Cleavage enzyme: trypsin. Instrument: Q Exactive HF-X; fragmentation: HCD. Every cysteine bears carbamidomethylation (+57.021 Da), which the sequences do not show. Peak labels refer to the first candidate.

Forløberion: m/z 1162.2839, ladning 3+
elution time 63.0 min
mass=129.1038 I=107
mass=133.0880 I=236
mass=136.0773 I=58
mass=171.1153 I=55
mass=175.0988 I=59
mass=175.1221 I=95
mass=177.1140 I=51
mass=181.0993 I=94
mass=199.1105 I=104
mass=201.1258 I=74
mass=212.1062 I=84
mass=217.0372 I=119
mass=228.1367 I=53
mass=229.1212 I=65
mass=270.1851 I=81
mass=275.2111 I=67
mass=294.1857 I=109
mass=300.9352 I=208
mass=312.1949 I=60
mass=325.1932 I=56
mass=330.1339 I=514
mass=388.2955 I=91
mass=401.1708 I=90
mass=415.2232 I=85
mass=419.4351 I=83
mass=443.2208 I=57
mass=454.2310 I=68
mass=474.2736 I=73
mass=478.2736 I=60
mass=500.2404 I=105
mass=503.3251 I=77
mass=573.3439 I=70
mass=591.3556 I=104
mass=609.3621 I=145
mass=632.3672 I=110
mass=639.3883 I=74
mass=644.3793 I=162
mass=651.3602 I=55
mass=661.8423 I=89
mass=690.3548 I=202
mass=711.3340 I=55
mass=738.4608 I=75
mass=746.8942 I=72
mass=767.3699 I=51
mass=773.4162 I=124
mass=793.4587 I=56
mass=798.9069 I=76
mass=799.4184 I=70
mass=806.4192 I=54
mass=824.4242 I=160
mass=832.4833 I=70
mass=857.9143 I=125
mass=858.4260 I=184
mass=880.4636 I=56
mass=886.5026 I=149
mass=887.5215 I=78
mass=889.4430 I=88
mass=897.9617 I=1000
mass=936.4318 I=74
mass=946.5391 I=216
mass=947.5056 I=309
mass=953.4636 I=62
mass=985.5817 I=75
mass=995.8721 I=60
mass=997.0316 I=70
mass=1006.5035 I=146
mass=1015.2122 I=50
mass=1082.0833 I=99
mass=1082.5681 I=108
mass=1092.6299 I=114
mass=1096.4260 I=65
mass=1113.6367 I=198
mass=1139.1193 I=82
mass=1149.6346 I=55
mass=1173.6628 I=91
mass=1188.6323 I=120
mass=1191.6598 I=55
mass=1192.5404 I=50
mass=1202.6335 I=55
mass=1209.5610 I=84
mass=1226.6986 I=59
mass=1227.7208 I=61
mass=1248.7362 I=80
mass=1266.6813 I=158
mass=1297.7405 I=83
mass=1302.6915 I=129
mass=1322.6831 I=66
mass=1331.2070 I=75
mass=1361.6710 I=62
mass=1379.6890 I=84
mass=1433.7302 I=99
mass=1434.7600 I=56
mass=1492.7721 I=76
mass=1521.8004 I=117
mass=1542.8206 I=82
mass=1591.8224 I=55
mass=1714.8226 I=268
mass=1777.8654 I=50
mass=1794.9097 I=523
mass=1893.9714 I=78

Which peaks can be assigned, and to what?
129.1038: y1-18 | 136.0773: Imm-Y | 171.1153: internal LG | 181.0993: internal PT-18 | 199.1105: internal PT | 201.1258: internal SI | 212.1062: internal PN | 228.1367: internal NL | 229.1212: internal DL | 270.1851: internal GLV | 275.2111: y2 | 330.1339: b3 | 388.2955: y3 | 401.1708: internal DDLG | 415.2232: a4 | 443.2208: b4 | 454.2310: internal PNLE | 500.2404: b5 | 503.3251: y4 | 632.3672: y5 | 711.3340: b7 | 798.9069: y13^2+ | 806.4192: b8-18 | 824.4242: b8 | 832.4833: y7 | 889.4430: y15-17^2+ | 897.9617: y15^2+ | 936.4318: b9-17 | 946.5391: y8 | 947.5056: y16^2+ | 953.4636: b9 | 997.0316: y17^2+ | 1082.0833: y19^2+ | 1173.6628: y10 | 1192.5404: b12-17 | 1202.6335: y21^2+ | 1209.5610: b12 | 1266.6813: y23^2+ | 1302.6915: y11 | 1322.6831: b13 | 1331.2070: y24^2+ | 1361.6710: b14-18 | 1379.6890: b14 | 1433.7302: y12 | 1492.7721: b15 | 1521.8004: y28^2+ | 1591.8224: b16 | 1777.8654: y15-17 | 1794.9097: y15 | 1893.9714: y16

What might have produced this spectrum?
VDDLGPNLEGAQLGLVVPTYMENINSIEDLKK [confident, 99%]

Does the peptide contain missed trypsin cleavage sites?
The count is 1, after K31.

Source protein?
Glycine/betaine ABC transporter (MX635_04555, A0AAW8R7I1, Carnobacterium divergens), residues 265 to 296 (not unique: other genes encoding it, 1).